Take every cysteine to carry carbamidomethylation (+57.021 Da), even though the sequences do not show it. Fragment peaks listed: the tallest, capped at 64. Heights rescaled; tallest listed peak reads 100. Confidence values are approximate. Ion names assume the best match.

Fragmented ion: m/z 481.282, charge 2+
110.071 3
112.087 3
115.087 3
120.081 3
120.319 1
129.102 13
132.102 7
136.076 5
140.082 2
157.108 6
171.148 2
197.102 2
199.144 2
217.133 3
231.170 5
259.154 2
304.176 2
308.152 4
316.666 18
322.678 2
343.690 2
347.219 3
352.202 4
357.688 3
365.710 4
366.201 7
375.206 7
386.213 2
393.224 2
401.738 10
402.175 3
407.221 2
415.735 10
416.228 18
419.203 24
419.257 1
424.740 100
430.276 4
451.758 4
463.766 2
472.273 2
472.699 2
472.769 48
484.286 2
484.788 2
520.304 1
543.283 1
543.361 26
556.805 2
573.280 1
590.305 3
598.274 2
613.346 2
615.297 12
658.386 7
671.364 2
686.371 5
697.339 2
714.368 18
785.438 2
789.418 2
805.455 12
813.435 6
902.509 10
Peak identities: 132.10 (y1), 231.17 (y2), 543.36 (y5), 658.39 (y6), 805.46 (y7), 304.18 (b2), 419.20 (b3), 316.67 (b5(2+)), 366.20 (b6(2+)), 415.74 (b7(2+)), 402.18 (b3-NH3), 615.30 (b5-NH3), 308.15 (b5-NH3(2+)), 714.37 (b6-NH3), 357.69 (b6-NH3(2+)), 813.44 (b7-NH3), 407.22 (b7-NH3(2+)), 472.27 (p-H2O(2+)), 472.77 (p-NH3(2+)), 171.15 (internal-VV-CO), 199.14 (internal-VV), 112.09 (imm. R-NH3), 120.08 (imm. F)
Match: RFDGRVVL
Assignment confidence: high, 99%
Modified residues: none; Molecular formula: C43H72N14O11; Organism: Homo sapiens; Precursor neutral mass: 960.549 Da; Order not fixed by the main ion series: G4-R5

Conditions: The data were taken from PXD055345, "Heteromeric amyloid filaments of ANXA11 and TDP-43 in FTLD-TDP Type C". Sample origin: Homo sapiens. Experimental condition: material: prefrontal cortex, sarkosyl-insoluble filament extract; clinical group: FTLD-TDP type C; extract: sarkosyl-insoluble, chymotrypsin digest; fraction: 4. For digestion, chymotrypsin was used. The fragmentation method was HCD, and the measurements were made on Q Exactive Plus.